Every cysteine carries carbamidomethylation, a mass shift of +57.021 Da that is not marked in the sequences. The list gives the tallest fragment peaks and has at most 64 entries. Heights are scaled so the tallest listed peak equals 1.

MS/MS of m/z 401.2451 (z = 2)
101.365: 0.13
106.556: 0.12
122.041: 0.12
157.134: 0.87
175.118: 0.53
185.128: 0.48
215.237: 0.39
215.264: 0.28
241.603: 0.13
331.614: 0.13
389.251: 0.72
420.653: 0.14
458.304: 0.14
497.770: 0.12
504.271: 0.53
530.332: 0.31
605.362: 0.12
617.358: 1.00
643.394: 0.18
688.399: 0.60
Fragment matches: {"y5": 617.358, "a2": 157.134, "y3": 389.251, "y6": 688.399, "y4": 504.271, "y1": 175.118, "b2": 185.128}
Top candidate: LALDLTR
Match confidence: 0.99
Close rivals: none in contention
PTMs: none
Formula: C35H64N10O11
Calculated mass: 800.4756 Da
Precursor mass error: +0.1 ppm
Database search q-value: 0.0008
Taxon: Mycobacterium tuberculosis
Stretches of unproven order: L5-T6

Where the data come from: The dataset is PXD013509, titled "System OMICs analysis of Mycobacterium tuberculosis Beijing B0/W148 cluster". The sample derives from Mycobacterium tuberculosis. Digestion protease: trypsin. Mass spectrometer: Q Exactive.